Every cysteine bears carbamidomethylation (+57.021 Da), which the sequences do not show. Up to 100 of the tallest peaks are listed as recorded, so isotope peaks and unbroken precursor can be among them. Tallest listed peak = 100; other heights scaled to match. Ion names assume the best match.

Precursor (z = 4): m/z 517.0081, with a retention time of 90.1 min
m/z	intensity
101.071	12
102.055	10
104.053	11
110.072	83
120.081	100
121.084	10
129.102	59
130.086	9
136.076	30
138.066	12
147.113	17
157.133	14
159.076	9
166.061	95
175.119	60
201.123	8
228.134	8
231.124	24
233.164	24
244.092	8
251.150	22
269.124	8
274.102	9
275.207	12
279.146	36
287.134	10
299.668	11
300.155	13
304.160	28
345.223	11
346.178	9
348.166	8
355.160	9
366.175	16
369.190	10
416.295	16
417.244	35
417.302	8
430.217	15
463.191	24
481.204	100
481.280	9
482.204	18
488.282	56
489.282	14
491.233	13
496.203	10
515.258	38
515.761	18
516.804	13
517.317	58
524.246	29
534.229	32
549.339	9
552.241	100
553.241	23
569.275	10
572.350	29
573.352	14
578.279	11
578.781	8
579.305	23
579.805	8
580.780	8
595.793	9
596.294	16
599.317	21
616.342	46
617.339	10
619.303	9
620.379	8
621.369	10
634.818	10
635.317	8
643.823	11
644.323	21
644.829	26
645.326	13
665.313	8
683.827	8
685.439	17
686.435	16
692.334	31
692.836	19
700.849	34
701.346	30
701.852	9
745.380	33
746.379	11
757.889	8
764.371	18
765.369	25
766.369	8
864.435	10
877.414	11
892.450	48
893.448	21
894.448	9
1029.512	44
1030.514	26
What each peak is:
175.119 → y1 +R
304.160 → y2 +E
417.244 → y3 +I
488.282 → y4 +A
616.342 → y5 +Q
745.380 → y6 +E
892.450 → y7 +F
1029.512 → y8 +H
515.258 → y8^2
579.305 → y9^2 +K
643.823 → y10^2 +E
700.849 → y11^2 +N
596.294 → y15^3
166.061 → b1 +[Formyl]-H
279.146 → b2 +L
366.175 → b3 +S
481.204 → b4 +D
552.241 → b5 +A
346.178 → b9^3
287.134 → y2-NH3
599.317 → y5-NH3
299.668 → y5-H2O^2
300.155 → y5-NH3^2
634.818 → y10-H2O^2
692.334 → y11-NH3^2
348.166 → b3-H2O
463.191 → b4-H2O
534.229 → b5-H2O
578.279 → b10-H2O^2
138.066 → a1
251.150 → a2
524.246 → a5
201.123 → internal LS
228.134 → internal IN
244.092 → internal NE
274.102 → internal SDA
101.071 → immonium Q
102.055 → immonium E
110.072 → immonium H
120.081 → immonium F
121.084 → immonium F 13C
482.204 → b4 13C
489.282 → y4 13C
515.761 → y8^2 13C
553.241 → b5 13C
578.781 → b10-H2O^2 13C
579.805 → y9^2 13C
635.317 → y10-H2O^2 13C
692.836 → y11-NH3^2 13C
701.346 → y11^2 13C
701.852 → y11^2 13C2
746.379 → y6 13C
893.448 → y7 13C
894.448 → y7 13C2
1030.514 → y8 13C
Sequence: [Formyl]-HLSDAINEKHFEQAIER, toss-up, 60%; else HLS[Formyl]DAINEKHFEQAIER, long shot, 25%; else anything else, long shot, 15%
The site of the modification is ambiguous.
Precursor neutral mass: 2064.003 Da

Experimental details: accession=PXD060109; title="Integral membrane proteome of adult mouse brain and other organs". Sample origin: Mus musculus. Sample conditions: genotype: wild type; material: heart; extract: integral membrane fraction (carbonate-extracted); time: adult. Digestion of the proteins employed trypsin.